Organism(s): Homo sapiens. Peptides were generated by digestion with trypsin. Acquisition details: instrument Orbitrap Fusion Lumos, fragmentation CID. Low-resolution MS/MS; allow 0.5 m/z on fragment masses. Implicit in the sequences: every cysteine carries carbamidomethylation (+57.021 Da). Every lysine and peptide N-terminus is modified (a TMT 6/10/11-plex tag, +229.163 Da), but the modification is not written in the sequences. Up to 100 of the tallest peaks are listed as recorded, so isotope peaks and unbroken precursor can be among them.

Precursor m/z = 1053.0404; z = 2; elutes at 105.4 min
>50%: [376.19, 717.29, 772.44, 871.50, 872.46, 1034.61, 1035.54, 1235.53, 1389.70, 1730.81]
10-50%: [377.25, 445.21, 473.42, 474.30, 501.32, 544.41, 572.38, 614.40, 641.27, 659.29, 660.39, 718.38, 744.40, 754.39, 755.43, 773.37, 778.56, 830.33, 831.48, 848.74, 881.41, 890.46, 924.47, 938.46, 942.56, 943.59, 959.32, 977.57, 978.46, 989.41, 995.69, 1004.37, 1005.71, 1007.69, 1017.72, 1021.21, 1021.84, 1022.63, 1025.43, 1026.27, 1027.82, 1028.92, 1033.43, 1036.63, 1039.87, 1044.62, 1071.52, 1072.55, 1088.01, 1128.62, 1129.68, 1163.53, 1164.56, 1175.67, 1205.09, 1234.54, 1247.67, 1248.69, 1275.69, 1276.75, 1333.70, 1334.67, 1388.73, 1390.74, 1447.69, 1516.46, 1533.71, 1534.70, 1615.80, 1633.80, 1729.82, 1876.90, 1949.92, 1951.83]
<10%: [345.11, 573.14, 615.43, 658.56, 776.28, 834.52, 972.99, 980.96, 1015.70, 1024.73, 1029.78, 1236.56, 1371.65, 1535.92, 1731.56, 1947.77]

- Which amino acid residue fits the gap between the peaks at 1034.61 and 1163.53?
  Between the peaks lies a gap of 128.92, matching glutamate (E), for which the residue mass is 129.04.

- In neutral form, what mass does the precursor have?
  The calculation (m/z − 1.00728) × 2 returns 2104.066 Da.

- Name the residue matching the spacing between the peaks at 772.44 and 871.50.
  They sit 99.06 apart, and that matches valine (V) (residue mass 99.07).

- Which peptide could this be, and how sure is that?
  * NEVSLVAEGFLPEDGSGR (confidence 99%)

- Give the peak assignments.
  y4+	376.19
y4+ isotope	377.25
a2+	445.21
b2+	473.42
a3+	544.41
b3+	572.38
b4-H2O+	641.27
b4+	659.29
b4+ isotope	660.39
y7+	717.29
a5+	744.40
b5-H2O+	754.39
b5+	772.44
b5+ isotope	773.37
y8+	830.33
b6+	871.50
y17++	881.41
b7-H2O+	924.47
b7+	942.56
y9+	977.57
y10+	1034.61
b8+	1071.52
b9+	1128.62
y11+	1163.53
y12+	1234.54
a10+	1247.67
b10+	1275.69
y13+	1333.70
b11-NH3+	1371.65
b11+	1388.73
y15+	1533.71
y16-NH3+	1615.80
b14+	1729.82

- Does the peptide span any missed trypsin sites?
  Missed sites: 0.

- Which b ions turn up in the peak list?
  b2, b3, b4, b5, b6, b7, b8, b9, b10, b11 and b14.